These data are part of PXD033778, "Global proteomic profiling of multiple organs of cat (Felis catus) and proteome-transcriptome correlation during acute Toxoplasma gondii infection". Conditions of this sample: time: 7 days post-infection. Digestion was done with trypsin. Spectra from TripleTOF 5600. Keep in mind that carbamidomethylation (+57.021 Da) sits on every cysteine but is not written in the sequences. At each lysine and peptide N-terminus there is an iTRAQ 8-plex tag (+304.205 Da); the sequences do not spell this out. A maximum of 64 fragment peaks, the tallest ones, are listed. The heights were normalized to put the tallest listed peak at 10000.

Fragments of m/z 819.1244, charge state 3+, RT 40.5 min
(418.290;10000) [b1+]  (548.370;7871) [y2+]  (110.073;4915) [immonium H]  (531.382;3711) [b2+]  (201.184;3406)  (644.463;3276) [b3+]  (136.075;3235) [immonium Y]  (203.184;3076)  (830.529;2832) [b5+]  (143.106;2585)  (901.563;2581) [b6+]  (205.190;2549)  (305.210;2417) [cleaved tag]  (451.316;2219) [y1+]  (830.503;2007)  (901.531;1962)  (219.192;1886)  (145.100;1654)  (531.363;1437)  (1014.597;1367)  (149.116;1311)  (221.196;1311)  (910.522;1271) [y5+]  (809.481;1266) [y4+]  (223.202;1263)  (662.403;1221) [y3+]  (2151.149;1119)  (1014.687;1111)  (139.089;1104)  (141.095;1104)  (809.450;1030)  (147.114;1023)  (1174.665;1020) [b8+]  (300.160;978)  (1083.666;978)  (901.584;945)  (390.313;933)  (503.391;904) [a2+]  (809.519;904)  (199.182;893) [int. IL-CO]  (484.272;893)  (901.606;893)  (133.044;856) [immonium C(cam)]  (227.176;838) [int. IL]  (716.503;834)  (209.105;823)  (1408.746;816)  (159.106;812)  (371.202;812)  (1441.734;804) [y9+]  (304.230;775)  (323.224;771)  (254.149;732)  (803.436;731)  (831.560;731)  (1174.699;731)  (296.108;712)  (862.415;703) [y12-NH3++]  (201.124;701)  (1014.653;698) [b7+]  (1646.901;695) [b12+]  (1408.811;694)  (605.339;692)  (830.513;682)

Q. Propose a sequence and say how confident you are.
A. LILADALCYAHTFNPK
Est. probability: 0.99

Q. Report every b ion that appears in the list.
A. b1, b2, b3, b5, b6, b7, b8 and b12.

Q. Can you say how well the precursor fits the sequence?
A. The expected m/z is 819.1258, making the error -1.7 ppm.